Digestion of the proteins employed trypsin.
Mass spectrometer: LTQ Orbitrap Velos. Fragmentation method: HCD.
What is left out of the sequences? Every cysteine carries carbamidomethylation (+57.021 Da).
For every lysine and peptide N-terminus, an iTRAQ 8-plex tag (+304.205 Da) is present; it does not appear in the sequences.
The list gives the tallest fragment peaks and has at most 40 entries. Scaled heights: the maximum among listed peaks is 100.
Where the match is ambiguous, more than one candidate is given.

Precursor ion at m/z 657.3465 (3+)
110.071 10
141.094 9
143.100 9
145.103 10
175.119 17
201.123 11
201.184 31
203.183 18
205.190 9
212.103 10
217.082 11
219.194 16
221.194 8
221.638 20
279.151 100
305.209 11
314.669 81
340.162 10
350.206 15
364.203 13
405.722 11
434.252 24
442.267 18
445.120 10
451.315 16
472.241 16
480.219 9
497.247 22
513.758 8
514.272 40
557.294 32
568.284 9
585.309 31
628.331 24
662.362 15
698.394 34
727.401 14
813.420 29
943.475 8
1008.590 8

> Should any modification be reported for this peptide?
No, none to report.

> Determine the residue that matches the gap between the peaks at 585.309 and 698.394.
Delta = 113.085; match: leucine or isoleucine (L/I) (residue mass 113.084).

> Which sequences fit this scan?
HDAVTDTIDIAPNQR
Confidence in the match: 0.99

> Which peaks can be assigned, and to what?
110.071 = H immonium; 175.119 = y1; 201.123 = int. VT; 212.103 = int. PN; 217.082 = int. TD; 221.638 = b1(2+); 279.151 = b2(2+); 305.209 = cleaved tag; 314.669 = b3(2+); 340.162 = int. PNQ; 364.203 = b4(2+); 405.722 = b5-18(2+); 442.267 = b1; 472.241 = b6(2+); 497.247 = y4-17; 513.758 = b7-18(2+); 514.272 = y4; 557.294 = b2; 568.284 = y5-17; 585.309 = y5; 628.331 = b3; 698.394 = y6; 727.401 = b4; 813.420 = y7; 943.475 = b6